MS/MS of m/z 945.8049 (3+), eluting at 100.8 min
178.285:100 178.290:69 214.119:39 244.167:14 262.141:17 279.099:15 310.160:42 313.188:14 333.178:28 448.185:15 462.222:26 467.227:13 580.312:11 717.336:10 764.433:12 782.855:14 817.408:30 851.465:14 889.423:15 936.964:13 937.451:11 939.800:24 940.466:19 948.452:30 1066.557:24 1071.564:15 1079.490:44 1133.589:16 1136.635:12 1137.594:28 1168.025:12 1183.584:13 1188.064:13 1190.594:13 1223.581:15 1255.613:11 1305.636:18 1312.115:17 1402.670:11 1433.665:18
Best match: DFNALM(+15.99)AGETSFLATLANTSALLYER
Confidence: high, 90%
Mods: oxidation on M6; Molecular formula: C125H195N31O42S; Monoisotopic mass: 2834.3797 Da; Cleavages seen: 7 of 25; Taxon: Escherichia coli; Residues whose order the peaks leave open: D1-A4, L5-L16, N18-T19, A21-L22, Y24-R26
Peak assignments: y3 (467.227), y4 (580.312), y6 (764.433), y7 (851.465), y9 (1066.557), y10 (1137.594), b4 (448.185), parent-H2O^3+ (939.800)

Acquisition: Organism(s): Escherichia coli. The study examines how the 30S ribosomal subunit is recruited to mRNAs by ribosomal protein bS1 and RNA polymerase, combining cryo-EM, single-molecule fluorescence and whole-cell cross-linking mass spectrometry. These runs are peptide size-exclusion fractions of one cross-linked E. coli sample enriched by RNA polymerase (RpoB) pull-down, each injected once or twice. Sample details: fraction: peptide SEC fraction 7. Proteins were digested with trypsin. MS2 spectra: HCD, acquired on Orbitrap Fusion Lumos.